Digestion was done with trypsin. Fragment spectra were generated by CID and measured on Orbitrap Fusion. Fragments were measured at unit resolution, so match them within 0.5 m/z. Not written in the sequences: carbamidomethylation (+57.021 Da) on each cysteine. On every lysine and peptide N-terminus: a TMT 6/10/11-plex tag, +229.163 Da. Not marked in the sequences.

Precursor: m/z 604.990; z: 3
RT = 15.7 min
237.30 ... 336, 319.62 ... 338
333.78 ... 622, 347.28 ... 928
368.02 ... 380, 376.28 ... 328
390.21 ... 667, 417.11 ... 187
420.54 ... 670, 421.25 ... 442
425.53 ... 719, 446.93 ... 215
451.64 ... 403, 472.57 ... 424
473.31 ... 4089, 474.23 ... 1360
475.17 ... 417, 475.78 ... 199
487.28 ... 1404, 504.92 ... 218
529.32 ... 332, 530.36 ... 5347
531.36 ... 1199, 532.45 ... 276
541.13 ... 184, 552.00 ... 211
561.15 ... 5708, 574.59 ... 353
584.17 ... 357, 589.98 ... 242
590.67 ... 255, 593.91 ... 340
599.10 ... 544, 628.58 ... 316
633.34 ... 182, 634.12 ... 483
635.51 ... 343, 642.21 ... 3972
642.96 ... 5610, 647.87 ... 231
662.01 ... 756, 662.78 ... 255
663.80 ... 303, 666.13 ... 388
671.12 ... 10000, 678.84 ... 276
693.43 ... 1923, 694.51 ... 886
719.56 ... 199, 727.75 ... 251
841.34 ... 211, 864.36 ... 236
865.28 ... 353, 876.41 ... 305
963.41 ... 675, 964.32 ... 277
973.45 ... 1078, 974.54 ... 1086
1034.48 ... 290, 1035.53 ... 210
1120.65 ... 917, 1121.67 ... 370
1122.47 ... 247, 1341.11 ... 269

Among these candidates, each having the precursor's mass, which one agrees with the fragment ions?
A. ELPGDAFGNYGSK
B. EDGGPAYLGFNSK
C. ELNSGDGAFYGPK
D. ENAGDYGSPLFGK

Answer: C
The matched b and y ions number 5 for A, 6 for B, 13 for C and 9 for D.

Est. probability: 0.99
Peak assignments:
y4^2+ 347.28
y1 376.28
y2 473.31
y2 isotope 474.23
b8^2+ 487.28
y3 530.36
y3 isotope 531.36
b9^2+ 561.15
b10^2+ 642.21
b11^2+ or y11^2+ 671.12
y4 693.43
y4 isotope 694.51
b8 973.45
b9 1120.65
b9 isotope 1121.67